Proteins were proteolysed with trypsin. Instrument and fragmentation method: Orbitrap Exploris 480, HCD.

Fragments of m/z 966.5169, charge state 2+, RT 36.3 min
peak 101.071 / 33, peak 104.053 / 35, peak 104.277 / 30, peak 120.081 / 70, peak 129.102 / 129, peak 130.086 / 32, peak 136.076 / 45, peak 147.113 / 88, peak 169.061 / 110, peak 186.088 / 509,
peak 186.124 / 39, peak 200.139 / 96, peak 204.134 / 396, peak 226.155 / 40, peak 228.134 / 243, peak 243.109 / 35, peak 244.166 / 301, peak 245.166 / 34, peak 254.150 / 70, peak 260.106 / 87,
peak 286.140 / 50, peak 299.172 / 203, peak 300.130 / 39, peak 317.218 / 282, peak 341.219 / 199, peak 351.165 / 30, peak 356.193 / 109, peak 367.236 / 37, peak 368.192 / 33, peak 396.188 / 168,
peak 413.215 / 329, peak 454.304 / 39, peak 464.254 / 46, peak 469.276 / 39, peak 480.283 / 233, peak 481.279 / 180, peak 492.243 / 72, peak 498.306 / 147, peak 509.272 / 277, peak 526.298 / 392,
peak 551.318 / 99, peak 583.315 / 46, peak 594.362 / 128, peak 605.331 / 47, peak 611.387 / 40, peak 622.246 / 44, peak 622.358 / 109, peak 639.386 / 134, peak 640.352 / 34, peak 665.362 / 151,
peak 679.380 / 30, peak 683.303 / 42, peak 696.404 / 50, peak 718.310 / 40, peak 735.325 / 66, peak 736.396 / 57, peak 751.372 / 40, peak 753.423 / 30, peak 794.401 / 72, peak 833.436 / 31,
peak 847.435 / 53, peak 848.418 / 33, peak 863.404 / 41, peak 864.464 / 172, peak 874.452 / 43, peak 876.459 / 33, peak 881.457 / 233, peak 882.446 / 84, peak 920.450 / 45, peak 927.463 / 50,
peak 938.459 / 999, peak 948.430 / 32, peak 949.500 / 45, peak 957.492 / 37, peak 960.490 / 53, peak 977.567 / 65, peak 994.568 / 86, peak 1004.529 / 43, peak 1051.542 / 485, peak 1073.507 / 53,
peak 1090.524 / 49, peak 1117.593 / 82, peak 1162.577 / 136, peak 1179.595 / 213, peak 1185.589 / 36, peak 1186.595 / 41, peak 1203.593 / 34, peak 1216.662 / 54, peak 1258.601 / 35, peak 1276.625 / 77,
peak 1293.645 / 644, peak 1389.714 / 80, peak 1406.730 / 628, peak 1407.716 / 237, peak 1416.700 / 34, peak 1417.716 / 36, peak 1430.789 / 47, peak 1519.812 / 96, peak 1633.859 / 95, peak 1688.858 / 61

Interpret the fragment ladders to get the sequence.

A neutral mass of 1931.019 Da follows from the precursor at m/z 966.5169 with charge 2+.

y series, read from the C-terminus, beginning at water plus a proton (19.018):
y1 147.113: +128.095 = K
y2 204.134: +57.021 = G
y3 317.218: +113.084 = L/I
y4 480.283: +163.065 = Y
y5 551.318: +71.035 = A
y6 665.362: +114.044 = N
y7 794.401: +129.039 = E
y9 938.459: +144.058 = tentatively G + S, order unknown
y10 1051.542: +113.083 = L/I
y11 1179.595: +128.053 = Q
y12 1293.645: +114.050 = N
y13 1406.730: +113.085 = L/I
y14 1519.812: +113.082 = L/I
y15 1633.859: +114.047 = N
How far from the last y ion to MH+? 298.17 = an unread stretch

Beginning at a proton (1.007), read the b ions from the N-terminus:
b2 186.088: +185.081 = tentatively A + N, or G + Q, order unknown
b3 299.172: +113.084 = L/I
b4 413.215: +114.043 = N
b5 526.298: +113.083 = L/I
b6 639.386: +113.088 = L/I
b7 753.423: +114.037 = N
b9 994.568: +241.145 = tentatively L/I + Q, order unknown

Result: {185.081}LNLLNQL{144.058}ENAYLGK, incomplete where a mass is shown. Any L could be I.

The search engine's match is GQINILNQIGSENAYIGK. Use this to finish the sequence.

185.081: GQ, 185.080 by calculation
144.058: GS, 144.053 by calculation
Peptide mass: 1931.011 Da (calculated).

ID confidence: secure
Annotated peaks: 101.07 immonium Q, 129.10 y(1)-H2O, 130.09 y(1)-NH3, 136.08 immonium Y, 147.11 y(1), 169.06 b(2)-NH3, 186.09 b(2), 186.12 y(2)-H2O, 200.14 int IN-CO, 204.13 y(2), 228.13 int IN, 243.11 int NQ, 299.17 b(3), 317.22 y(3), 341.22 int INI, 356.19 int QIN, 396.19 b(4)-NH3, 413.22 b(4), 454.30 int INIL, 469.28 int QINI, 480.28 y(4), 498.31 a(5), 509.27 b(5)-NH3, 526.30 b(5), 551.32 y(5), 611.39 a(6), 622.36 b(6)-NH3, 639.39 b(6), 665.36 y(6), 736.40 b(7)-NH3, 753.42 b(7), 794.40 y(7), 864.46 b(8)-NH3, 920.45 y(9)-H2O, 938.46 y(9), 994.57 b(9), 1051.54 y(10), 1162.58 y(11)-NH3, 1179.60 y(11), 1276.63 y(12)-NH3, 1293.65 y(12), 1389.71 y(13)-NH3, 1406.73 y(13), 1519.81 y(14), 1633.86 y(15)